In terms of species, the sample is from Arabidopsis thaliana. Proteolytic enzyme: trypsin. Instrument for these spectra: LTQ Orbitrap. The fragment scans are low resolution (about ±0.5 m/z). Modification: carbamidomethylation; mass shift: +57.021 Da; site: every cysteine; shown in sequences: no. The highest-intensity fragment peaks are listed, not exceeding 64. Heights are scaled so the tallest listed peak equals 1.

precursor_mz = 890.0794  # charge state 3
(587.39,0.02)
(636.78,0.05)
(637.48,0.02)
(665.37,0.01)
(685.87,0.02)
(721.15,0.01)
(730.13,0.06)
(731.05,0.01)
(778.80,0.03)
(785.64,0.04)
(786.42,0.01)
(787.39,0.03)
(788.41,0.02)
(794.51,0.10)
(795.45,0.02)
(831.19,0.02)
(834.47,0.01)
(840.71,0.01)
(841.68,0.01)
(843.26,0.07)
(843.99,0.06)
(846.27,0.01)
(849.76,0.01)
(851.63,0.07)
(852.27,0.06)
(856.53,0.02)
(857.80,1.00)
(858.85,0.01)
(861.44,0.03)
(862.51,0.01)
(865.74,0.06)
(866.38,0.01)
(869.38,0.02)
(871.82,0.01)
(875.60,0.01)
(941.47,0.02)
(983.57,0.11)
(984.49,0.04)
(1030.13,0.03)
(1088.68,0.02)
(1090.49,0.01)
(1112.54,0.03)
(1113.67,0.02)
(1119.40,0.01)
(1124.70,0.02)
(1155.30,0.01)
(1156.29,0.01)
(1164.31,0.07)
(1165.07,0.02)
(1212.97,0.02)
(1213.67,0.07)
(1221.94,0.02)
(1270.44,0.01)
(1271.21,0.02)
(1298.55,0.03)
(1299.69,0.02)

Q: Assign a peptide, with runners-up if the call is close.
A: KDFGNLRQES[Phospho]DGEEPVSLSQQPK
How sure: 99%
Next best: nothing close

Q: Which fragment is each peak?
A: b11-H3PO4++ (636.78) | b11++ (685.87) | b13-H3PO4++ (730.13) | b13++ (778.80) | y7 (787.39) | b14-H3PO4++ (794.51) | prec-H3PO4+++ (857.80) | y9 (983.57) | y9 iso1 (984.49) | y10 (1112.54) | y10 iso1 (1113.67) | y12 (1298.55) | y12 iso1 (1299.69)